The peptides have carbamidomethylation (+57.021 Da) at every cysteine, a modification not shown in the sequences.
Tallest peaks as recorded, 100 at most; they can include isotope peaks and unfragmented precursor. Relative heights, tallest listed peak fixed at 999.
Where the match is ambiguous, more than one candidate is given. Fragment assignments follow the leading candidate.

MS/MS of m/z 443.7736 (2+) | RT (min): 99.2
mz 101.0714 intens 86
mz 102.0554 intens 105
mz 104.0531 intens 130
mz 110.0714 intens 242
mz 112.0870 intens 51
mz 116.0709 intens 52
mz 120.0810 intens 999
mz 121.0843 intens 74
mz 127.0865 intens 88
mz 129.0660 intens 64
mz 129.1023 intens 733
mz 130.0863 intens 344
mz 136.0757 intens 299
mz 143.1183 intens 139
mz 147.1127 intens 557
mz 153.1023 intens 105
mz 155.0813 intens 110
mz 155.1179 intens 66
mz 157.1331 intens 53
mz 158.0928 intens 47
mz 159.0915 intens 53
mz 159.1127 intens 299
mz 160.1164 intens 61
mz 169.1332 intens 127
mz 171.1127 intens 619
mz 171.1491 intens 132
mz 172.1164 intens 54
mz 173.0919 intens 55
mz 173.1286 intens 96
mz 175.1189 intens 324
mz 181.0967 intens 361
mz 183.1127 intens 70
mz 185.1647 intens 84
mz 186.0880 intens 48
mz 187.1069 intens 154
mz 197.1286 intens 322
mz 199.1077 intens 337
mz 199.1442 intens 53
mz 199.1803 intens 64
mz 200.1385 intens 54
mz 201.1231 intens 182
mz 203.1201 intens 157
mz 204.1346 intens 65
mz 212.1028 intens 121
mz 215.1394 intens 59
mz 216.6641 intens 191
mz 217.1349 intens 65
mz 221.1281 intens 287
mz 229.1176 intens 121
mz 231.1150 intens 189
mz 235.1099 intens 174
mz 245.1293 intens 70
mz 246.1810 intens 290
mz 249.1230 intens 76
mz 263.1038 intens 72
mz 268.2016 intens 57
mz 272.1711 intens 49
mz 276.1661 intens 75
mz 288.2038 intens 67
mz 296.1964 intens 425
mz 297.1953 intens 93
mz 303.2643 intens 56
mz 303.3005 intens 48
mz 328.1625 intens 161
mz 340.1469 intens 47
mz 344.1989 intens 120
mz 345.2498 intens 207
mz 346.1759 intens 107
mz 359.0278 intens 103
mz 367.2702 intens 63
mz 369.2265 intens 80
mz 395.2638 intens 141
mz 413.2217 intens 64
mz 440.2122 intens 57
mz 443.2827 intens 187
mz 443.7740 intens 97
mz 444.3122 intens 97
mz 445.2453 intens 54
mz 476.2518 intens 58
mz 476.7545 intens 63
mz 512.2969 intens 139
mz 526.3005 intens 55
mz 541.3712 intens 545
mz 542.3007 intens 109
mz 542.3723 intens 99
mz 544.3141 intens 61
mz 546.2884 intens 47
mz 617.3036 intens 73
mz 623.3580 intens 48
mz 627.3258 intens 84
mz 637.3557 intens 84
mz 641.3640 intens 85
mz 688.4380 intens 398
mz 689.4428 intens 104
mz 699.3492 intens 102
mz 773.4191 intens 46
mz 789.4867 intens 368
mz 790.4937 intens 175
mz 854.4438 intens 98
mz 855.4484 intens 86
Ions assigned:
- 120.08: imm F
- 121.08: imm F M+1
- 129.10: y1-18
- 130.09: y1-17
- 147.11: y1
- 171.11: a2
- 172.12: a2 M+1
- 181.10: b2-18
- 199.11: b2
- 246.18: y2
- 296.20: int PVV
- 328.16: b3-18
- 344.20: int FPV
- 345.25: y3
- 346.18: b3
- 395.26: int PVVV
- 443.77: precursor(2+)
- 445.25: int TFPV
- 541.37: y5
- 542.30: b5
- 542.37: y5 M+1
- 623.36: b6-18
- 641.36: b6
- 688.44: y6
- 689.44: y6 M+1
- 789.49: y7
- 790.49: y7 M+1
Peptide call: PTFPVVVK - high, 99%
PTMs: none
Chemical formula: C44H71N9O10
Theoretical neutral mass: 885.5324 Da
Precursor error: +0.3 ppm
Share of listed intensity explained: 50%
Backbone bonds with an ion: 6 of 7
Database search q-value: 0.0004

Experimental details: Species: Homo sapiens. Sample conditions: material: brain tissue; clinical group: idiopathic Parkinson's disease. The peptides result from digestion with trypsin. Fragmentation by HCD; spectra measured on Q Exactive HF.